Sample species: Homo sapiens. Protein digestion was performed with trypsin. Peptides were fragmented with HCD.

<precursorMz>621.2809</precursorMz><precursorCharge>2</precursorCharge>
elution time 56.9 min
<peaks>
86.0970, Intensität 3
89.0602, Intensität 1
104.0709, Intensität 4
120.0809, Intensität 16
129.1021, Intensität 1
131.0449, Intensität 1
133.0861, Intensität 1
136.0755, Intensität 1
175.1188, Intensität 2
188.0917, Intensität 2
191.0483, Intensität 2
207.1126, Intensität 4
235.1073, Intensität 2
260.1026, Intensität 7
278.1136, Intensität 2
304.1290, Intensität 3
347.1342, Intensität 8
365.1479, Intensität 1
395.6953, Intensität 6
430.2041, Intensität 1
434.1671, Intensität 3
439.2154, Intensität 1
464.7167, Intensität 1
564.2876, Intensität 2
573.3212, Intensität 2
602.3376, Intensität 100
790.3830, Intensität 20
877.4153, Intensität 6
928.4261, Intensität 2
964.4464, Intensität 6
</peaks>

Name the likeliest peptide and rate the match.
(carb)-SFSSPENFQR
How sure: firm

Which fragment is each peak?
790.38: y6 | 120.08: Imm-F | 347.13: b3-H2O | 260.10: b2-H2O | 877.42: y7 | 964.45: y8 | 395.70: y6 2+ | 434.17: b4-H2O | 278.11: b2 | 175.12: y1 | 564.29: y4 | 430.20: y7-H2O 2+ | 131.04: b1 | 439.22: y7 2+ | 365.15: b3

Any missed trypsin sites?
Zero missed sites.